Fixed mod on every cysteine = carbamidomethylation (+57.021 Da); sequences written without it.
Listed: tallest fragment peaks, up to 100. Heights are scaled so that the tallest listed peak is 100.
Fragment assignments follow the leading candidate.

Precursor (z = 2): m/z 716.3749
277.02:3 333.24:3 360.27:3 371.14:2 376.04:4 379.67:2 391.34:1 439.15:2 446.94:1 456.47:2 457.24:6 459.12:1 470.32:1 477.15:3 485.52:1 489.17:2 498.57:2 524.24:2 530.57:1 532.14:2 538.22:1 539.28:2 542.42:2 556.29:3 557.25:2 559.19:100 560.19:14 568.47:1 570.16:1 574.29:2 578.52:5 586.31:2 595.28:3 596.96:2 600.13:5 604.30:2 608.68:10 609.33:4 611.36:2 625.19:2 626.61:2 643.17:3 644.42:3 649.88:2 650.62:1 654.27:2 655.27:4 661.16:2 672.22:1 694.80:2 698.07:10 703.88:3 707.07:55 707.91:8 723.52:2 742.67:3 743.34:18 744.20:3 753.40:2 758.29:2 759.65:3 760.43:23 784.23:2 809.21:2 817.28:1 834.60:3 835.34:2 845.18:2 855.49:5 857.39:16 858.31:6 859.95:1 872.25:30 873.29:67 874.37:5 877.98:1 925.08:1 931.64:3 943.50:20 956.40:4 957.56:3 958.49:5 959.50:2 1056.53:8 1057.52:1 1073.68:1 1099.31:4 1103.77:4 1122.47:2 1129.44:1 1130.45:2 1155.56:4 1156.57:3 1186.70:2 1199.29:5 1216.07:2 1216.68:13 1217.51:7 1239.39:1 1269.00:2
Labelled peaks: y3 = 333.24 | y5 = 559.19 | y7 = 743.34 | y8 = 872.25 | y9 = 943.50 | y10 = 1056.53 | y11 = 1155.56 | b2 = 277.02 | b3 = 376.04 | b4 = 489.17 | b7 = 760.43 | b8 = 873.29 | y6-H2O = 654.27 | y6-NH3 = 655.27 | precursor-H2O(2+) = 707.07 | y7 isotope = 744.20 | b8 isotope = 874.37 | y10 isotope = 1057.52 | y11 isotope = 1156.57
Possible identities:
  FQ[Deamidated]VLAEALPESAR [98%]
Chemical formula: C64H102N16O21 | Error: -3.7 ppm | Matched intensity: 59% | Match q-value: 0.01 | Measured neutral mass: 1430.735 Da | Order taken from the database: F1-Q2, P9-E10, S11-R13

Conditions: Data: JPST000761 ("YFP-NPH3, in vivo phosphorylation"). The analysed material came from Arabidopsis thaliana. YFP-NPH3 immunoprecipitated from transgenic Arabidopsis with GFP-Trap-A agarose beads; phosphopeptides identified by LC-MS/MS on an LTQ Orbitrap. The protease used was trypsin. The fragmentation method was CID, and the measurements were made on LTQ Orbitrap. Expect fragment mass errors of up to 0.5 m/z.